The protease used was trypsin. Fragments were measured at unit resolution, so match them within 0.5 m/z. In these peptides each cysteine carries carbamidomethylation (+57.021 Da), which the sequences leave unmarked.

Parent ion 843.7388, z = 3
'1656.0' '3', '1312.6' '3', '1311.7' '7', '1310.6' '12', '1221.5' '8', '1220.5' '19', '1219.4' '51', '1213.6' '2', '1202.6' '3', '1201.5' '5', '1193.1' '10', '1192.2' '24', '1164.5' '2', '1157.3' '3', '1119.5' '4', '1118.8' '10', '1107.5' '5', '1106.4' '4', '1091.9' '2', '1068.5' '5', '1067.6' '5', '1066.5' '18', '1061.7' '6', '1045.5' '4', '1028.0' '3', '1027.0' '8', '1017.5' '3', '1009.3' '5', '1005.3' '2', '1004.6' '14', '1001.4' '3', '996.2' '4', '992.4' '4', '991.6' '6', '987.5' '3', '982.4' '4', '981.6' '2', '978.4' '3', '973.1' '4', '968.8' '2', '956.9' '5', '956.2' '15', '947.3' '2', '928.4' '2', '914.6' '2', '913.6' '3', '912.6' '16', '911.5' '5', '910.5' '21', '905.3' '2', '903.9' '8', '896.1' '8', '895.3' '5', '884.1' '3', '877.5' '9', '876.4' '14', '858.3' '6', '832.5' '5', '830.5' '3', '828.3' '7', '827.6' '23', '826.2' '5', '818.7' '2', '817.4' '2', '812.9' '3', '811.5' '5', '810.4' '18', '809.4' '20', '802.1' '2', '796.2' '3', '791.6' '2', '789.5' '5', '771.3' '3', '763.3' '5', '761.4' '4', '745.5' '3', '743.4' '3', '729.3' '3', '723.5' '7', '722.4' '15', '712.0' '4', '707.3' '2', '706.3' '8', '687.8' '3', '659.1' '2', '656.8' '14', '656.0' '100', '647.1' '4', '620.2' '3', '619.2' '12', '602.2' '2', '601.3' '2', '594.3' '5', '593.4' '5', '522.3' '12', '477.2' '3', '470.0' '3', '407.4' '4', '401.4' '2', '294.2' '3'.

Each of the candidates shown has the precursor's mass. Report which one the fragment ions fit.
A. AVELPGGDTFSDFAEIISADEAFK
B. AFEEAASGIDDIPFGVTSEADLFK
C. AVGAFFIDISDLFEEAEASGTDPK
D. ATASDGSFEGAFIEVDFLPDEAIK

B - AFEEAASGIDDIPFGVTSEADLFK. b and y ions matched to peaks: 4 for A, 27 for B, 5 for C and 1 for D.

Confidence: 0.99
Fragment ions: 294.2 = y2 | 477.2 = b4 | 522.3 = y4 | 593.4 = y5 | 619.2 = b6 | 620.2 = b6+i | 656.0 = y12²⁺ | 706.3 = b7 | 707.3 = b7+i | 722.4 = y6 | 723.5 = y6+i | 763.3 = b8 | 809.4 = y7 | 827.6 = y15²⁺ | 876.4 = b9 | 877.5 = b9+i | 910.5 = y8 | 911.5 = y8+i | 912.6 = y17²⁺ | 956.2 = y18²⁺ | 1004.6 = b20²⁺ | 1027.0 = y20²⁺ | 1066.5 = y10 | 1067.6 = y10+i | 1106.4 = b11 | 1118.8 = b22²⁺ | 1192.2 = b23²⁺ | 1201.5 = b12-H2O | 1202.6 = b12-H2O+i | 1213.6 = y11 | 1219.4 = b12 | 1220.5 = b12+i | 1310.6 = y12 | 1311.7 = y12+i